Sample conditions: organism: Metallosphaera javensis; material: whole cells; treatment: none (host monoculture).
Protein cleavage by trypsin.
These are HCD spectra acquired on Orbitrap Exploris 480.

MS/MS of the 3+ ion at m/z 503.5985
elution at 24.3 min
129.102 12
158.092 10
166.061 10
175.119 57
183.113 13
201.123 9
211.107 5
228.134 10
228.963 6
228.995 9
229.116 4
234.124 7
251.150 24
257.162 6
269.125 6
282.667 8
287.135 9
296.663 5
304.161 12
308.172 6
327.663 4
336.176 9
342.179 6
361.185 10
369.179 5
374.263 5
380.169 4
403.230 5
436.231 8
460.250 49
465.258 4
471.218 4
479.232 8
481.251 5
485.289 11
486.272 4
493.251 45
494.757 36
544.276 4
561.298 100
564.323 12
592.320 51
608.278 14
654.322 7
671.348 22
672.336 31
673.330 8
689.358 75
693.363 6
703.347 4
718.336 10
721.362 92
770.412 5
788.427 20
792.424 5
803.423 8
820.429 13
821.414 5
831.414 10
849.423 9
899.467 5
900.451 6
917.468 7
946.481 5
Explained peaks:
561.298: y5
721.362: b8
689.358: y6
175.119: y1
592.320: b7
460.250: y4
493.251: b6
672.336: y6-17
251.150: b2
671.348: y6-18
788.427: y7
820.429: b9
564.323: a7
304.161: y2
228.134: internal VQ
158.092: y1-17
361.185: b8^2+
336.176: y6-18^2+
287.135: y2-17
201.123: internal VE-28
436.231: b5
917.468: y8
693.363: a8
308.172: b3
211.107: internal VE-18
403.230: y3
770.412: y7-18
296.663: b7^2+
465.258: a6
544.276: y5-17
703.347: b8-18
229.116: internal VE
Likeliest peptide: IHGGAGVEVQTGVER [almost certain]
Modifications: none
Observed mass: 1507.774 Da
Residues whose order the peaks leave open: I1-H2, G4-A5